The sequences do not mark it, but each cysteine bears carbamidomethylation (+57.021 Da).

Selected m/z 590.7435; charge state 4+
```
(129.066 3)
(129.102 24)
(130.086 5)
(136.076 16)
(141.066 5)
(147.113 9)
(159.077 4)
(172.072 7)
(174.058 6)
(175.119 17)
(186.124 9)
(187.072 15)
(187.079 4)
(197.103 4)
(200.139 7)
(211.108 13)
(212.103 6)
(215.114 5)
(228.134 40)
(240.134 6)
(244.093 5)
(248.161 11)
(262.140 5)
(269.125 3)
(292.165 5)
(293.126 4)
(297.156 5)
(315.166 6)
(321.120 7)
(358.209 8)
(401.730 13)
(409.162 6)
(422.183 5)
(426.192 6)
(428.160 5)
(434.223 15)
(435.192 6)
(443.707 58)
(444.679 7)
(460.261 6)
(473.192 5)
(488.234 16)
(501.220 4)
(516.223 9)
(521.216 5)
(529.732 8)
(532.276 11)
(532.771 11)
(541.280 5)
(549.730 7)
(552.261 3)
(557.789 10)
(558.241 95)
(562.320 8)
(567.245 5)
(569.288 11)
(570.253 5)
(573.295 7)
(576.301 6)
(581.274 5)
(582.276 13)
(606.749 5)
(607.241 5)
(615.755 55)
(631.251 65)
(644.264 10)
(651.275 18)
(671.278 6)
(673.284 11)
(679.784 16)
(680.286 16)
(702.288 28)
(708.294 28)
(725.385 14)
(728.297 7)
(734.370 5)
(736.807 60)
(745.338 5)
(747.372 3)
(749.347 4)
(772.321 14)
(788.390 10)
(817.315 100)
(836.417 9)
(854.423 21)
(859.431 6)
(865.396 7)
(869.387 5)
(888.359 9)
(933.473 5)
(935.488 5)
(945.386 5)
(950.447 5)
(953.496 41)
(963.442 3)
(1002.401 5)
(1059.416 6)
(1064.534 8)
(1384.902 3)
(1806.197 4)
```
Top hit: [+42.0106]-MRDADADAGGGADGGDGRGGHSCR
Posterior probability: 99%
Modified residues: acetylation on the N-terminus; Precursor mass error: +1.5 ppm; Backbone bonds with an ion: 17 of 23; Protein's organism: Homo sapiens; Observed mass: 2358.945 Da
Peaks accounted for:
b7: 817.315
y11(2+): 558.241
b5: 631.251
y16(2+): 736.807
y8(2+): 443.707
y12(2+): 615.755
y15(2+): 708.294
b6: 702.288
y13(2+): 651.275
y1: 175.119
y14(2+)+i: 680.286
y14(2+): 679.784
internal DA: 187.072
y17(2+): 772.321
y6: 673.284
b8: 888.359
b4: 516.223
y10(2+): 529.732
y16-NH3(2+): 728.297
b8(2+): 444.679
y11-NH3(2+): 549.730
internal GGG: 172.072
b1: 174.058
b11: 1059.416
y8-NH3(2+): 435.192
b7(2+): 409.162
y14-NH3(2+): 671.278
y3: 422.183
y12-H2O(2+): 606.749
y12-NH3(2+): 607.241
internal DAG: 244.093
b10: 1002.401
b9(2+): 473.192
y8-NH3: 869.387
b3-NH3: 428.160
internal DA-CO: 159.077
y9(2+): 501.220
internal AG: 129.066

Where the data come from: The material is from Homo sapiens. Recorded for this sample: clinical group: histologically normal; time: fetal; material: ovary; extract: basic reversed-phase peptide fractionation; method: basic reversed-phase fractionation, LTQ Orbitrap Elite; fraction: 04. Protease for the digest: trypsin. Fragmented by HCD.